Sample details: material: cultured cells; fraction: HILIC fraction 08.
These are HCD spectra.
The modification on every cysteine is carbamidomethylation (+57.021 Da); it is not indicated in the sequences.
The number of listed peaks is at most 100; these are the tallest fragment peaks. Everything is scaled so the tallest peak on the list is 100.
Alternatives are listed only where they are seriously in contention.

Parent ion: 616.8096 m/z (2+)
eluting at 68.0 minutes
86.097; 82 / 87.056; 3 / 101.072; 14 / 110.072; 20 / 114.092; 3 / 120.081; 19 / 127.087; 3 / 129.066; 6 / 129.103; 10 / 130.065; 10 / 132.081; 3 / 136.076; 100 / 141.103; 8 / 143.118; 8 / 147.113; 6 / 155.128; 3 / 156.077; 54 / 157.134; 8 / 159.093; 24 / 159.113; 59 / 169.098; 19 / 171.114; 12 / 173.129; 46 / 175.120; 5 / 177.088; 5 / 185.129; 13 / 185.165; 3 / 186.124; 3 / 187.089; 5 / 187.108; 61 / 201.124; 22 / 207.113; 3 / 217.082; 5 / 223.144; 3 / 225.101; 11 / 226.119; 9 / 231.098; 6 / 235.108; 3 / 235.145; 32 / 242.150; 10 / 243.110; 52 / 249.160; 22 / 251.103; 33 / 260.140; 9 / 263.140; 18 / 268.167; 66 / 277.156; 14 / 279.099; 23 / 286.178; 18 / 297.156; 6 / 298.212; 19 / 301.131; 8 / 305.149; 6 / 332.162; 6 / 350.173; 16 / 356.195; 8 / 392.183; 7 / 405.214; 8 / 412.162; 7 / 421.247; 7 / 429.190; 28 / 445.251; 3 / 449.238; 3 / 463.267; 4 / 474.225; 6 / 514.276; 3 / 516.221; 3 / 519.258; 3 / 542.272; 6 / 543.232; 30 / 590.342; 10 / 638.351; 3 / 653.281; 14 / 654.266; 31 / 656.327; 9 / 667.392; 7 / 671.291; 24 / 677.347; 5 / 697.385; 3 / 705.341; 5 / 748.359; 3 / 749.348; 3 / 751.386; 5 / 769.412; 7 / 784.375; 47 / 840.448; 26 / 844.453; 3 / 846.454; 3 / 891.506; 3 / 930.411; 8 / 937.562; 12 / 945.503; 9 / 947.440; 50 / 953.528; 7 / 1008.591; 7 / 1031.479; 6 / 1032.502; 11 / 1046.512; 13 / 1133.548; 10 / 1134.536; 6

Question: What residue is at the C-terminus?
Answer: The residue is histidine (H).

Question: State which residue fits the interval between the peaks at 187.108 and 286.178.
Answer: The residue mass of valine (V) is 99.068, which matches the gap of 99.070.

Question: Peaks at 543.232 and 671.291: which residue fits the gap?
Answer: The match is glutamine (Q): gap 128.059, residue mass 128.059.

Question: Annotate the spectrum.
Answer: 156.077 -> y1 +H | 243.110 -> y2 +S | 429.190 -> y3 +W | 543.232 -> y4 +N | 671.291 -> y5 +Q | 784.375 -> y6 +L | 947.440 -> y7 +Y | 474.225 -> y7^2+ | 1046.512 -> y8 +V | 1133.548 -> y9 +S | 187.108 -> b2 +VS | 286.178 -> b3 +V | 449.238 -> b4 +Y | 225.101 -> y2-18 | 653.281 -> y5-18 | 654.266 -> y5-17 | 930.411 -> y7-17 | 169.098 -> b2-18 | 268.167 -> b3-18 | 159.113 -> a2 | 421.247 -> a4 | 235.145 -> VY-28 internal | 242.150 -> LQ internal | 249.160 -> YL-28 internal | 263.140 -> VY internal | 277.156 -> YL internal | 301.131 -> NW internal | 332.162 -> SVY-18 internal | 350.173 -> SVY internal | 356.195 -> LQN internal | 405.214 -> YLQ internal | 516.221 -> QNWS internal | 519.258 -> YLQN internal | 542.272 -> LQNW internal | 86.097 -> imm L/I | 87.056 -> imm N | 101.072 -> imm Q | 110.072 -> imm H | 136.076 -> imm Y | 159.093 -> imm W

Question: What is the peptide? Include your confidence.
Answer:
  VSVYLQNWSH | firm

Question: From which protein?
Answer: COP9 signalosome complex subunit 1 (GPS1, Q13098), residues 208 to 217.